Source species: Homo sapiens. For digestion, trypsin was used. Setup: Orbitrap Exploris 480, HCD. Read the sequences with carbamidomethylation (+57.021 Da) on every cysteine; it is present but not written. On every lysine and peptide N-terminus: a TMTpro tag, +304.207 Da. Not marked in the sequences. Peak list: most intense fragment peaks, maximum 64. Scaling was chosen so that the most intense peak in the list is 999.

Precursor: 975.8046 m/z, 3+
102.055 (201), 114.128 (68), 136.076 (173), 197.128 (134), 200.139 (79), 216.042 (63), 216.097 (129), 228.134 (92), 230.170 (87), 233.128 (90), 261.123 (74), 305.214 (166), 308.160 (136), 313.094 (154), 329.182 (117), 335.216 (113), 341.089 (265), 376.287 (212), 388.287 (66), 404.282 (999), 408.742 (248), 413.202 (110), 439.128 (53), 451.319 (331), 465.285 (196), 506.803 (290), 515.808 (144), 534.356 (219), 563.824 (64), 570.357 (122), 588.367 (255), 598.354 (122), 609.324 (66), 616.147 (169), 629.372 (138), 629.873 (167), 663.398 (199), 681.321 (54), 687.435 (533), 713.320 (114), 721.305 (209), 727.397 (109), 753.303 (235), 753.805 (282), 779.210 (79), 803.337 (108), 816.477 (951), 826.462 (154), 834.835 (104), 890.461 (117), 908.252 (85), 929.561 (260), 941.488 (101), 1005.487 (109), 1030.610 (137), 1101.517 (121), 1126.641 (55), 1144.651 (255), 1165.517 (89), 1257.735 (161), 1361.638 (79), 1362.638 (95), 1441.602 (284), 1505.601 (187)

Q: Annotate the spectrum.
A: y1 +K = 451.32; y2 +M[+15.9949] = 598.35; y3 +E = 727.40; y4 +Y = 890.46; y5 +D = 1005.49; y6 +C = 1165.52; y8 +PY[+79.9663] = 1505.60; y8++ = 753.30; y9++ +Y = 834.84; b1 +V = 404.28; b3 +PS = 588.37; b4 +V = 687.44; b5 +E = 816.48; b6 +L = 929.56; b7 +T = 1030.61; b8 +N = 1144.65; b9 +L = 1257.74; y2-CH4SO = 534.36; y3-CH4SO = 663.40; y4-CH4SO = 826.46; y5-CH4SO = 941.49; y6-CH4SO = 1101.52; y8-CH4SO = 1441.60; y8-CH4SO++ = 721.31; b3-H2O = 570.36; b8-H2O = 1126.64; a1 = 376.29; int. NL-CO = 200.14; int. TN = 216.10; int. NL = 228.13; int. YP-CO = 233.13; int. YP = 261.12; int. PY[+79.9663]-CO = 313.09; int. LTN = 329.18; int. PY[+79.9663] = 341.09; int. PSVE = 413.20; int. CDY = 439.13; int. PY[+79.9663]CD = 616.15; int. PY[+79.9663]CDY = 779.21; int. PY[+79.9663]CDYE = 908.25; E immonium = 102.06; Y immonium = 136.08; Y(ph) immonium = 216.04; cleaved tag = 305.21; y8++ M+1 = 753.81

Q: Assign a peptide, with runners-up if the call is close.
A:
#1 VPSVELTNLYPY[+79.9663]CDYEM[+15.9949]K - 0.90
#2 VPSVELTNLY[+79.9663]PYCDYEM[+15.9949]K - 0.05
Too few site-determining ions to place the modification firmly.

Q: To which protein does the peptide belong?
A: Integrin beta-4 (ITGB4, P16144), residues 1178 to 1195.

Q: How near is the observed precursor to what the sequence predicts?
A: Error +1.6 ppm vs. calculated m/z 975.8031.